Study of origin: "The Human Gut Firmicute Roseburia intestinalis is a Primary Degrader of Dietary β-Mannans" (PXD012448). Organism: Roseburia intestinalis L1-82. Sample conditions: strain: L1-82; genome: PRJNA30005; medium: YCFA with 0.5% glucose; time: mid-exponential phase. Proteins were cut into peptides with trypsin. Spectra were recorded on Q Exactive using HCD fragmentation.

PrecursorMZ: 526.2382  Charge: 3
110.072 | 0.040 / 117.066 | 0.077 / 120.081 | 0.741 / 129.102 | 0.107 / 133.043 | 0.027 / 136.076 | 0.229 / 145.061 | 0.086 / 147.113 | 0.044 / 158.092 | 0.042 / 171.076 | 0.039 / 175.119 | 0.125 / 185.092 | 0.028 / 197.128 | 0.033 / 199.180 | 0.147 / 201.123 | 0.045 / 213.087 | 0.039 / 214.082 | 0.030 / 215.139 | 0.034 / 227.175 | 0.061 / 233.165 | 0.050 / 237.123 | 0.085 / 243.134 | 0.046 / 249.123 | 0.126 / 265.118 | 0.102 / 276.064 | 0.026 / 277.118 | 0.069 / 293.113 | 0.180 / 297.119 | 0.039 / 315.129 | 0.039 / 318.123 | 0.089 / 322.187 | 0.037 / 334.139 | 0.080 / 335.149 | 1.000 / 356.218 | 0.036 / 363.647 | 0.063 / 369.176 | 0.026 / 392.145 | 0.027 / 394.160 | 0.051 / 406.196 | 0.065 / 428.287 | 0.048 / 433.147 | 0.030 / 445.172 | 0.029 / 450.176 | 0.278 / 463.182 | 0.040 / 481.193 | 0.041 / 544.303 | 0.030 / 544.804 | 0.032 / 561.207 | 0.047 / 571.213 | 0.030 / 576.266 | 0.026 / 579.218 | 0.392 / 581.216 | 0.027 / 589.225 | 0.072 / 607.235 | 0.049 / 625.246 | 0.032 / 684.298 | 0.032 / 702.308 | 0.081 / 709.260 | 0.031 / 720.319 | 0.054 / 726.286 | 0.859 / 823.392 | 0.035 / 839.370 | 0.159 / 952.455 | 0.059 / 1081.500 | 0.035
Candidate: GSSTYELIFEDC(cam)R (prob. 0.99)
Molecular formula: C67H101N17O25S
Theoretical neutral mass: 1575.6875 Da
Error: +3.3 ppm
Intensity explained: 84%
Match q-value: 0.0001
Taxon: Roseburia intestinalis
Measured neutral mass: 1575.693 Da
Order not fixed by the main ion series: G1-S2, S3-Y5
Annotated peaks:
110.072 | 0.040 [?] / 117.066 | 0.077 [a2] / 120.081 | 0.741 [immonium F] / 129.102 | 0.107 [?] / 133.043 | 0.027 [immonium C(cam)] / 136.076 | 0.229 [immonium Y] / 145.061 | 0.086 [b2] / 147.113 | 0.044 [?] / 158.092 | 0.042 [y1-NH3] / 171.076 | 0.039 [?] / 175.119 | 0.125 [y1] / 185.092 | 0.028 [?] / 197.128 | 0.033 [?] / 199.180 | 0.147 [internal LI-CO] / 201.123 | 0.045 [?] / 213.087 | 0.039 [?] / 214.082 | 0.030 [b3-H2O] / 215.139 | 0.034 [internal EL-CO] / 227.175 | 0.061 [internal LI] / 233.165 | 0.050 [?] / 237.123 | 0.085 [internal TY-CO] / 243.134 | 0.046 [internal EL] / 249.123 | 0.126 [internal FE-CO] / 265.118 | 0.102 [internal TY] / 276.064 | 0.026 [internal DC(cam)] / 277.118 | 0.069 [internal FE] / 293.113 | 0.180 [internal YE] / 297.119 | 0.039 [?] / 315.129 | 0.039 [b4-H2O] / 318.123 | 0.089 [y2-NH3] / 322.187 | 0.037 [?] / 334.139 | 0.080 [?] / 335.149 | 1.000 [y2] / 356.218 | 0.036 [internal ELI] / 363.647 | 0.063 [y5(2+)] / 369.176 | 0.026 [?] / 392.145 | 0.027 [internal FED] / 394.160 | 0.051 [internal TYE] / 406.196 | 0.065 [internal YEL] / 428.287 | 0.048 [?] / 433.147 | 0.030 [y3-NH3] / 445.172 | 0.029 [?] / 450.176 | 0.278 [y3] / 463.182 | 0.040 [?] / 481.193 | 0.041 [internal STYE] / 544.303 | 0.030 [?] / 544.804 | 0.032 [?] / 561.207 | 0.047 [y4-H2O] / 571.213 | 0.030 [?] / 576.266 | 0.026 [?] / 579.218 | 0.392 [y4] / 581.216 | 0.027 [?] / 589.225 | 0.072 [?] / 607.235 | 0.049 [b6-H2O] / 625.246 | 0.032 [b6] / 684.298 | 0.032 [?] / 702.308 | 0.081 [?] / 709.260 | 0.031 [y5-NH3] / 720.319 | 0.054 [b7-H2O] / 726.286 | 0.859 [y5] / 823.392 | 0.035 [?] / 839.370 | 0.159 [y6] / 952.455 | 0.059 [y7] / 1081.500 | 0.035 [y8]